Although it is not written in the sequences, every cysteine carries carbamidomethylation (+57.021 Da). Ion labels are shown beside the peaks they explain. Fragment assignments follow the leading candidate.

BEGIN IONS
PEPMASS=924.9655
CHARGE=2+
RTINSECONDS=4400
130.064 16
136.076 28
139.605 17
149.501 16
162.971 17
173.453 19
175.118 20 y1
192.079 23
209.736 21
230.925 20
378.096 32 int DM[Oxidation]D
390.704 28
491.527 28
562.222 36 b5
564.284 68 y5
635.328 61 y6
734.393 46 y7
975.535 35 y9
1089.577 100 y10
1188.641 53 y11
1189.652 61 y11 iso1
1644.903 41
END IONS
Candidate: LADM[Oxidation]DVVNQLVAGGQFR, 99%
Mods: oxidation on M4; Theoretical neutral mass: 1847.9200 Da; Precursor mass error: -1.9 ppm; Intensity explained: 65%; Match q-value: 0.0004; From protein: Synaptophysin (SYP, P08247); Taxon: Homo sapiens; Measured neutral mass: 1847.916 Da; Termini: one end was not made by the enzyme; Order taken from the database: L1-D5, Q9-L10, G13-F16

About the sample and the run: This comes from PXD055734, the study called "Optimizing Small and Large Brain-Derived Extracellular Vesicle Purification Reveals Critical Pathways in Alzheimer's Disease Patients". The sample was sourced from Homo sapiens. The sample: material: brain-derived extracellular vesicles (prefrontal cortex, post-mortem); clinical group: non-demented control; extract: enriched-small extracellular vesicles; brain dissociation enzyme: collagenase. The protease used was trypsin. Instrument used: Q Exactive. Fragmentation used: HCD.